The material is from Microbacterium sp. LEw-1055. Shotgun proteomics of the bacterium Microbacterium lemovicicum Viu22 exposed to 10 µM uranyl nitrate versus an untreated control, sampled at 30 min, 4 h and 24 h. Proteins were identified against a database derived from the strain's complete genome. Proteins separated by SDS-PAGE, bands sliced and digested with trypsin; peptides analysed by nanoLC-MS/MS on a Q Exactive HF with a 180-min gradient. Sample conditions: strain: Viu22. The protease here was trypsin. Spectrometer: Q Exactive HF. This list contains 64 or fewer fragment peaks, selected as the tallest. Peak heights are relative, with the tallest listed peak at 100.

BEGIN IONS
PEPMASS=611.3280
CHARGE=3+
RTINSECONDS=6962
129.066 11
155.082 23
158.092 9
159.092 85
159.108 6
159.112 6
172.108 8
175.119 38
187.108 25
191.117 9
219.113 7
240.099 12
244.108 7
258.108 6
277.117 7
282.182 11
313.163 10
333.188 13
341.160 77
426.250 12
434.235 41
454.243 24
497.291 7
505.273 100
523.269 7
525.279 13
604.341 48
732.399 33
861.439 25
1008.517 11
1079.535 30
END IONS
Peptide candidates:
  VSIPGWIAFEQVATSAR (prob. 0.99)
PTMs: none; Elemental formula: C84H130N22O24; Precursor error: -0.4 ppm; Cleavages seen: 9 of 16; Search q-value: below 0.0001; Protein match: DNA-binding protein HU 1 (hup1, A0A147F494); Position in protein: 47-63
Fragment matches:
- 505.27: y5
- 159.09: imm(W)
- 341.16: int PGW
- 604.34: y6
- 434.24: y4
- 175.12: y1
- 732.40: y7
- 187.11: b2
- 861.44: y8
- 454.24: int IPGW
- 155.08: int PG
- 333.19: y3
- 525.28: int PGWIA
- 240.10: int EQ-18
- 282.18: b3-18
- 1008.52: y9
- 158.09: y1-17
- 191.12: int AF-28
- 277.12: int FE
- 244.11: int GW
- 219.11: int AF
- 258.11: int EQ
- 159.11: a2